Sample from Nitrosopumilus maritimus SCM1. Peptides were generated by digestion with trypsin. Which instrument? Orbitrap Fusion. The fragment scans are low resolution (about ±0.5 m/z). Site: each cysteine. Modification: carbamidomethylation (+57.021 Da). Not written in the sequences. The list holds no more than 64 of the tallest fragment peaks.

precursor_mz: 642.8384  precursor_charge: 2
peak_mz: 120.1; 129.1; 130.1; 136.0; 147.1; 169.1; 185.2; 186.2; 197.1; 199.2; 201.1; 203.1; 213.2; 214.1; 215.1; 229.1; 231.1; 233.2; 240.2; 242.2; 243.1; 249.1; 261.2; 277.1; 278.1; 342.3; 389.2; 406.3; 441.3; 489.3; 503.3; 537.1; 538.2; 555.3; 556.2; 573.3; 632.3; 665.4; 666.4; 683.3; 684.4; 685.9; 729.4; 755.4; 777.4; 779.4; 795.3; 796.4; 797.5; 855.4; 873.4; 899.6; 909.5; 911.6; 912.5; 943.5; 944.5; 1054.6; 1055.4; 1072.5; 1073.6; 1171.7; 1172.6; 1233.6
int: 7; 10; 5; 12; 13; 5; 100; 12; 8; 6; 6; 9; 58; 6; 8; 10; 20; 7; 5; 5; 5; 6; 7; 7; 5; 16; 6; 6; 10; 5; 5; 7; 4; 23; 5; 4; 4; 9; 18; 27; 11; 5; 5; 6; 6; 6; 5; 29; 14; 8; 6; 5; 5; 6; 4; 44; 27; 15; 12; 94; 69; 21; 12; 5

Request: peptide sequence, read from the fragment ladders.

The precursor m/z of 642.8384 at charge 2+ translates to a neutral mass of 1283.662 Da.

Take water plus a proton (19.018) as the start and read the y series from the C-terminus:
y1 147.1: +128.1 = K/Q
y2 278.1: +131.0 = M
y3 441.3: +163.2 = Y
y4 555.3: +114.0 = N
y5 683.3: +128.0 = K/Q
y6 796.4: +113.1 = L/I
y7 943.5: +147.1 = F
y8 1072.5: +129.0 = E
y9 1171.7: +99.2 = V
Taking the last y ion from MH+ leaves 113.0 = L/I

With a proton (1.007) as the starting point, the b ladder from the N-terminus reads:
b2 213.2: +212.2 = a gap that fits D + P, or L/I + V (order open)
b3 342.3: +129.1 = E
b4 489.3: +147.0 = F

We match the spectrum to IVEFIQNYMK, calculated mass 1283.658 Da. These steps cannot tell L from I or K from Q.

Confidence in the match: 99%
Explained peaks: 147.1 (y1) | 278.1 (y2) | 441.3 (y3) | 555.3 (y4) | 683.3 (y5) | 796.4 (y6) | 943.5 (y7) | 1072.5 (y8) | 1171.7 (y9) | 213.2 (b2) | 342.3 (b3) | 489.3 (b4) | 129.1 (y1-H2O) | 261.2 (y2-NH3) | 665.4 (y5-H2O) | 666.4 (y5-NH3) | 779.4 (y6-NH3) | 1054.6 (y8-H2O) | 185.2 (a2) | 120.1 (F immonium) | 136.0 (Y immonium) | 556.2 (y4 iso1) | 684.4 (y5 iso1) | 797.5 (y6 iso1) | 944.5 (y7 iso1) | 1073.6 (y8 iso1) | 1172.6 (y9 iso1)